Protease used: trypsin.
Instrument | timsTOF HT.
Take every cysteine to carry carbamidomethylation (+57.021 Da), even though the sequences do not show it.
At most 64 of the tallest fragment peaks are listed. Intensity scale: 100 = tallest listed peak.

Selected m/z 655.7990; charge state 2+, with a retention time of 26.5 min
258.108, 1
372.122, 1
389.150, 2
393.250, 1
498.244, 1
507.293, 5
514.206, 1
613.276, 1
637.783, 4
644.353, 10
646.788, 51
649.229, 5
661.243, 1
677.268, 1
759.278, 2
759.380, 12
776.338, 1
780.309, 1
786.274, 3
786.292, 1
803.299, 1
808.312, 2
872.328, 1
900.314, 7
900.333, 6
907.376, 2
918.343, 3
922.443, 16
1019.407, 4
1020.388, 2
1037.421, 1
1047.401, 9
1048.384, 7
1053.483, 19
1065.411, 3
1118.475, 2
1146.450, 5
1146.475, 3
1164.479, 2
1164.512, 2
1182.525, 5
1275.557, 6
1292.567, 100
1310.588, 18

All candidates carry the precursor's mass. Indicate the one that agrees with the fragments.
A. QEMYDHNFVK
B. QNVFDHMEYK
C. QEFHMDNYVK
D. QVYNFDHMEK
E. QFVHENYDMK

A

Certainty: 0.99
Marked peaks: {"y3": 393.250, "y4": 507.293, "y5": 644.353, "y6": 759.380, "y7": 922.443, "y8": 1053.483, "y9": 1182.525, "b2": 258.108, "b3": 389.150, "b7": 918.343, "b8": 1065.411, "b9": 1164.479, "y9-H2O": 1164.512, "b3-NH3": 372.122, "b5-H2O": 649.229, "b6-H2O": 786.292, "b7-H2O": 900.333, "b8-H2O": 1047.401, "b8-NH3": 1048.384, "b9-H2O": 1146.475, "a8": 1037.421, "p-H2O 2+": 646.788, "p": 1310.588, "internal HNFV": 498.244, "internal DHNF": 514.206}